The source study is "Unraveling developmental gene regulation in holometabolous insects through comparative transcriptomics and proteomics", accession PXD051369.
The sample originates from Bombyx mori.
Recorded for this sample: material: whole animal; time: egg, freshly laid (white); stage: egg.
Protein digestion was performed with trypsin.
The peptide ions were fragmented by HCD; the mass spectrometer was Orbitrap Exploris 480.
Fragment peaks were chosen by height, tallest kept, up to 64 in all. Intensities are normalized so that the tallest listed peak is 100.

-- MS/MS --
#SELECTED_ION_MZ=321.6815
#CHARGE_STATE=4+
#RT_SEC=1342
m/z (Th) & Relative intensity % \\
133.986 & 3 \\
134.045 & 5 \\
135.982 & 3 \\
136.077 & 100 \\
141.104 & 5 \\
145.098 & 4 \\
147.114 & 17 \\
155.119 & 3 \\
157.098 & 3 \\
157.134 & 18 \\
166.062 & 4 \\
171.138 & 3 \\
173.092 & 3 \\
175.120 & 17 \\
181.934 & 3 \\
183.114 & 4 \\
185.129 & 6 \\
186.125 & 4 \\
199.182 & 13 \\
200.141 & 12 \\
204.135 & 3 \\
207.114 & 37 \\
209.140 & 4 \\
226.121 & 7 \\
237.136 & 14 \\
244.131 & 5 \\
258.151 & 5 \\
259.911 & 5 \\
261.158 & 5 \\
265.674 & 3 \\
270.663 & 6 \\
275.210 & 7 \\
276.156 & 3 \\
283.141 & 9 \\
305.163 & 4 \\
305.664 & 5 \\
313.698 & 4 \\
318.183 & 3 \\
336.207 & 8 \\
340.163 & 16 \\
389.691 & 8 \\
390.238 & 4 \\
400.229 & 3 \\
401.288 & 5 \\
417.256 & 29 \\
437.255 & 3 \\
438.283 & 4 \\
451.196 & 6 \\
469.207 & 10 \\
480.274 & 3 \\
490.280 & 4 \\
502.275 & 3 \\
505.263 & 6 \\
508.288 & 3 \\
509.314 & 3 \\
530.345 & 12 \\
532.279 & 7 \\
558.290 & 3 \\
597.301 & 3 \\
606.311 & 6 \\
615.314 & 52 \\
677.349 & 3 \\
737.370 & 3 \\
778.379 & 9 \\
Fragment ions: y1 +K 147.114 | y2 +K 275.210 | y3 +D 390.238 | y4 +D 505.263 | y5 +T 606.311 | y6 +A 677.349 | b3 +VVH 336.207 | y4-H2O²⁺ 244.131 | b4-H2O 417.256
Hits: {"VVHVTAATDDKK": "90%"}
Monoisotopic mass: 1282.6881 Da
Precursor error: +6.8 ppm
Explained intensity: 15%
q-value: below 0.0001
Protein match: Transcription factor BTF3 (101747148, A0A8R2C9N9)
Position in protein: 27-38
Residues whose order the peaks leave open: V1-H3, V4-A6